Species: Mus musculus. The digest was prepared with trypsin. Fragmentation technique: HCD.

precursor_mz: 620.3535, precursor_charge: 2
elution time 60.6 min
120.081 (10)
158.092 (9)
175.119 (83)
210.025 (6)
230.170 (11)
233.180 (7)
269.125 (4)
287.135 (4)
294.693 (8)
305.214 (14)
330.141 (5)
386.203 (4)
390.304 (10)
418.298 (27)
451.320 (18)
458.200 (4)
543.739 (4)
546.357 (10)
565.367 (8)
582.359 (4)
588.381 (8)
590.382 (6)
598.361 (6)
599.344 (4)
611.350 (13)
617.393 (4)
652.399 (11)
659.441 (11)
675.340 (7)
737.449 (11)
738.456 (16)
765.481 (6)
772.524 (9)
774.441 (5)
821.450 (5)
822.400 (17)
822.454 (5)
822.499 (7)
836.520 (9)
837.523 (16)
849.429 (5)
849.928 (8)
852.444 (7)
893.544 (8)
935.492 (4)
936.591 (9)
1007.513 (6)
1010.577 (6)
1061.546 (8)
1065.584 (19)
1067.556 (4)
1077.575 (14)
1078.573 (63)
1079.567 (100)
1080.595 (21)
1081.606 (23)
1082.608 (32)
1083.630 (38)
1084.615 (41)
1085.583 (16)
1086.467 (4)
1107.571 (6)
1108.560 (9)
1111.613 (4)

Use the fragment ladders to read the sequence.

The precursor has m/z 620.3535 and charge 2+, which gives a neutral mass of 1238.692 Da.

The y series is read from the C-terminus and starts from water plus a proton (19.018):
y1 175.119: +156.101 = R
y(n) 675.340: +500.221 = an open gap
y(n) 822.400: +147.060 = F
From the last y ion to the intact peptide (MH+): 417.30 = L/I with the terminal +304.21

In the b series, reading runs from the N-terminus and begins at a proton (1.007):
b1 418.298: +417.291 = L/I with the terminal +304.21
b2 565.367: +147.069 = F
b3 652.399: +87.032 = S
b4 765.481: +113.082 = L/I
b5 822.499: +57.018 = G
b6 893.544: +71.045 = A
b8 1065.584: +172.040 = a gap (could be D + G, in either order)
The gap from the last b ion to the whole peptide (MH+, less water) is 156.11, which corresponds to R

From these steps alone: (tmtpro)-LFSLGA<172.040>R. L = Leu or Ile.

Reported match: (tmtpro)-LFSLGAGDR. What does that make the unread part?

172.040 = GD (calculated 172.048)
Its calculated mass is 1238.694 Da, and the precursor gives 1238.692.

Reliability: 99%
Fragment annotation: 120.081 is imm. F, 158.092 is y1-17, 175.119 is y1, 305.214 is intact tag, 330.141 is y3-17, 390.304 is a1, 418.298 is b1, 458.200 is y5-17, 565.367 is b2, 611.350 is prec-18^2+, 652.399 is b3, 675.340 is y7, 765.481 is b4, 822.400 is y8, 822.499 is b5, 893.544 is b6, 1065.584 is b8
Apparently also in the isolation window: (tmtpro)-ITAFVVER (2+, m/z 619.88): 590.382 is b3, 737.449 is b4, 821.450 is y7, 836.520 is b5